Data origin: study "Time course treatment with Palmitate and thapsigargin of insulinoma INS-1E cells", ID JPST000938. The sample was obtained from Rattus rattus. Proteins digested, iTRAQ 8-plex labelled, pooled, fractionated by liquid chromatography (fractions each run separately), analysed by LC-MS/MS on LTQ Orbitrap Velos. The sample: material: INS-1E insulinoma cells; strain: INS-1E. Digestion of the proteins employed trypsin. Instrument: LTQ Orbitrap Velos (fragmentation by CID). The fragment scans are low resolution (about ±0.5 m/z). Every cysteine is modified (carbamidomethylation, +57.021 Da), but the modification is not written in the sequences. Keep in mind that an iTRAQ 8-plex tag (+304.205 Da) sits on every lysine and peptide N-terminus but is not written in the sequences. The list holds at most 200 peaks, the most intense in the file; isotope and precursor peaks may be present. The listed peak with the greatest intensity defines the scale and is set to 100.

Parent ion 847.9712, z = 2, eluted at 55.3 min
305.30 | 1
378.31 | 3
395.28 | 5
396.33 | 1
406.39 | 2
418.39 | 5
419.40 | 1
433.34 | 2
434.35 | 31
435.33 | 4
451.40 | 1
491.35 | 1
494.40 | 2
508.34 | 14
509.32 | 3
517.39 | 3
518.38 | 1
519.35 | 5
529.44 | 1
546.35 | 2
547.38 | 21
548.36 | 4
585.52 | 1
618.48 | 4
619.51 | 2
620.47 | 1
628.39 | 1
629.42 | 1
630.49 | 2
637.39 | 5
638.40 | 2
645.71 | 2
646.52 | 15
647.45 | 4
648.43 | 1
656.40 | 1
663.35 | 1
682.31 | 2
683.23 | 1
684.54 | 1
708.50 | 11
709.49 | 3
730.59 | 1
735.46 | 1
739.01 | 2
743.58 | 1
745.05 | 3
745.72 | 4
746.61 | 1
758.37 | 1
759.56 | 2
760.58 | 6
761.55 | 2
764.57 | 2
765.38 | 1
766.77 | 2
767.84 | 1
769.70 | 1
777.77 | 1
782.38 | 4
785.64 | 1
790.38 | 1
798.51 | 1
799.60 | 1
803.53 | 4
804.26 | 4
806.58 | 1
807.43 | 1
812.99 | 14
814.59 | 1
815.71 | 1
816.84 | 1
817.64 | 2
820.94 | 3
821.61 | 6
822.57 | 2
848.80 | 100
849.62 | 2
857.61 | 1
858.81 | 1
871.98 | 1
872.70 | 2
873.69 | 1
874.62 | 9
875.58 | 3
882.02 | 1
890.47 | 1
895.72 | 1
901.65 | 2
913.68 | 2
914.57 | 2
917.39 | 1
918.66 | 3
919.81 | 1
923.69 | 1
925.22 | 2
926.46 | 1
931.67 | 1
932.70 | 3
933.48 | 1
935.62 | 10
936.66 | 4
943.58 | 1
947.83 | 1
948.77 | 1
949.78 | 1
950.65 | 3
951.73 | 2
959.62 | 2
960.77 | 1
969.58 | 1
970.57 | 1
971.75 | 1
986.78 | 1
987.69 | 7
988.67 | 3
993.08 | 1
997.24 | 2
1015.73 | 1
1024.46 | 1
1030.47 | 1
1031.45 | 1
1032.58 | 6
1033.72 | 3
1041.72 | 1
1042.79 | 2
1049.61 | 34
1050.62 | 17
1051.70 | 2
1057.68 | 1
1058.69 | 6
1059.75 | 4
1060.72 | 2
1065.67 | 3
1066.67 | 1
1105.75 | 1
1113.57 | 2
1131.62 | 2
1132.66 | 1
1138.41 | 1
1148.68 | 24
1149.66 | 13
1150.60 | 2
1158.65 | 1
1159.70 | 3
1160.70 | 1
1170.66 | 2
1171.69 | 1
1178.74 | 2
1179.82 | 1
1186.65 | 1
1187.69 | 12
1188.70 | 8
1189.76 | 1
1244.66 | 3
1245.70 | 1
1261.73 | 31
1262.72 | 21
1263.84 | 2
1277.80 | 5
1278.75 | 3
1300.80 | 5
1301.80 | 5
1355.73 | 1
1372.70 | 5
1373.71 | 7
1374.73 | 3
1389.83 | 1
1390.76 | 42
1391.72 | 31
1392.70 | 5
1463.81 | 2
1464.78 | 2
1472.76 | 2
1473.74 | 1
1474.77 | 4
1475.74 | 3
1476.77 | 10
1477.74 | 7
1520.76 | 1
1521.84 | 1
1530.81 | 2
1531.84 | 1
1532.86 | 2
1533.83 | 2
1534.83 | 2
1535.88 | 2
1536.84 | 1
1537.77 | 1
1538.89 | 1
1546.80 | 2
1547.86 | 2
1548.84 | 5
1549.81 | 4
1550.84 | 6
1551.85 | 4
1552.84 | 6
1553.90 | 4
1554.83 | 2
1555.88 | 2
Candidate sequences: {"ELVNNLAEIYGR": "99%"}
Formula: C68[13C]7H123N20[15N]O23
Monoisotopic mass: 1693.9306 Da
Explained intensity: 46%
Cleavages seen: 10 of 11
From protein: EH domain-containing protein 3 (Ehd3, Q8R491)
Location: 330-341
Precursor neutral mass: 1693.928 Da
Ions assigned: {"1049.61": "y9", "434.35": "b1", "1261.73": "y11", "1148.68": "y10", "547.38": "b2", "1262.72": "y11 M+1", "1050.62": "y9 M+1", "646.52": "b3", "508.34": "y4", "1149.66": "y10 M+1", "1187.69": "b8", "708.50": "y6", "935.62": "y8", "874.62": "b5", "1188.70": "b8 M+1", "987.69": "b6", "760.58": "b4", "821.61": "y7", "1032.58": "y9-NH3", "1058.69": "b7", "395.28": "y3", "1300.80": "b9", "1301.80": "b9 M+1", "637.39": "y5", "519.35": "a2", "618.48": "a3", "647.45": "b3 M+1", "936.66": "y8 M+1", "1059.75": "b7 M+1", "803.53": "y7-H2O", "435.33": "b1 M+1", "548.36": "b2 M+1", "509.32": "y4 M+1", "709.49": "y6 M+1", "988.67": "b6 M+1", "875.58": "b5 M+1", "1033.72": "y9-NH3 M+1", "378.31": "y3-NH3", "822.57": "y7 M+1", "1131.62": "y10-NH3", "761.55": "b4 M+1", "638.40": "y5 M+1", "1463.81": "b10", "406.39": "a1", "1132.66": "y10-NH3 M+1", "529.44": "b2-H2O", "396.33": "y3 M+1", "1041.72": "b7-NH3", "491.35": "y4-NH3", "857.61": "b5-NH3", "743.58": "b4-NH3"}